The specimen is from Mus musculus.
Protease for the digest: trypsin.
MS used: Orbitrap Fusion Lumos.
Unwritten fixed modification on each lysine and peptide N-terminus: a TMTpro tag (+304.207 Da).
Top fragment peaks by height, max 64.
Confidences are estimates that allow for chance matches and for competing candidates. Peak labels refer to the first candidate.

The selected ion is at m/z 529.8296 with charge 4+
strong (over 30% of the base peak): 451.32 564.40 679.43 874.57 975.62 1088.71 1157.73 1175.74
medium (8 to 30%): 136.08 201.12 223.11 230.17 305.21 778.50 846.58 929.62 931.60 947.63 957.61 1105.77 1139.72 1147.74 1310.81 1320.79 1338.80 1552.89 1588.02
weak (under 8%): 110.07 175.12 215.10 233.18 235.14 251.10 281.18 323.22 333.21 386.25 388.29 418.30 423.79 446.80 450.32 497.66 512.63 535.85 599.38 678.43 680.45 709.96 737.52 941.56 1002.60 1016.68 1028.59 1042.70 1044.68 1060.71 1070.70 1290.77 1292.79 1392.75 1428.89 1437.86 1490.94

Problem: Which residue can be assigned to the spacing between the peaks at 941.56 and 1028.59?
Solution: Gap 87.03: serine (S), residue mass 87.03.

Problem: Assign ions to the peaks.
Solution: 451.32 y1, 564.40 y2, 679.43 y3, 778.50 y4, 941.56 y5, 1028.59 y6, 737.52 b1, 874.57 b2, 975.62 b3, 1088.71 b4, 1175.74 b5, 1338.80 b6, 1552.89 b8, 957.61 b3-18, 1070.70 b4-18, 535.85 b4-18(2+), 1157.73 b5-18, 1320.79 b6-18, 846.58 a2, 947.63 a3, 1060.71 a4, 1147.74 a5, 1310.81 a6, 201.12 LS internal, 215.10 VD internal, 223.11 SY-28 internal, 251.10 SY internal, 110.07 imm H, 136.08 imm Y, 305.21 cleaved tag

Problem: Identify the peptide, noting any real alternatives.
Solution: {"KHTLSYVDIK": "99%"}